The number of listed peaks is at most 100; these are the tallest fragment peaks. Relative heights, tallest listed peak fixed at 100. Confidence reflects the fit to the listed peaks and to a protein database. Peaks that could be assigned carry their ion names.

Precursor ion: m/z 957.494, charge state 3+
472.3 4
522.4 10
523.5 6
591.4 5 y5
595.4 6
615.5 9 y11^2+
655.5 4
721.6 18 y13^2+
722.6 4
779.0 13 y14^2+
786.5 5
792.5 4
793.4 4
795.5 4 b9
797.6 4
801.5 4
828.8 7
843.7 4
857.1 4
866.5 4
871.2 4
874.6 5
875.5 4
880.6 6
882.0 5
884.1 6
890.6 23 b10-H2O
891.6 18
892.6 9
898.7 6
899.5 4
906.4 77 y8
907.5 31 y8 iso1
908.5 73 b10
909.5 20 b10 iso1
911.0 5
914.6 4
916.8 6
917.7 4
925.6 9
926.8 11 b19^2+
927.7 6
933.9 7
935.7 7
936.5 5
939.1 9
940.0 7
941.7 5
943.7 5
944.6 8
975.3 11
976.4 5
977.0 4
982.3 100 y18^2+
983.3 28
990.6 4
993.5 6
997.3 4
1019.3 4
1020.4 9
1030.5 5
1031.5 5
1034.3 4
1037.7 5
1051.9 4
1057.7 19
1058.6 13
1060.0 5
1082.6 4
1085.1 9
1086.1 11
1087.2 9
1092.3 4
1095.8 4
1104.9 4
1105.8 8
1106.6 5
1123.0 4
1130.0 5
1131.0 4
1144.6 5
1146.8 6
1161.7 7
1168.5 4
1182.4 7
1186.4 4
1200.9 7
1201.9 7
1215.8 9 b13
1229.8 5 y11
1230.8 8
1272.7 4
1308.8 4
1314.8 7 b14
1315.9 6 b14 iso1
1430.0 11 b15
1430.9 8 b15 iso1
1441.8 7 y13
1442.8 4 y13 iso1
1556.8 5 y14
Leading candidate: LIAGPAANSLPPIVDPDPLIPCDLMDGR, 90%
PTMs: none | Molecular formula: C127H208N32O39S2 | Calculated monoisotopic mass: 2869.4718 Da | Cleavages seen: 9 of 27 | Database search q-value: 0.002 | From protein: Histone acetyltransferase p300 (EP300, Q09472) | Protein positions: 1600-1627 | Protein's organism: Homo sapiens | Observed mass: 2869.460 Da | Order not fixed by the main ion series: L1-S9, P11-I13, P16-D17, P18-L19, P21-D23, L24-R28

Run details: Species: Homo sapiens. Proteins were cut into peptides with trypsin. Measured on LTQ Orbitrap Elite (CID). Expect fragment mass errors of up to 0.5 m/z.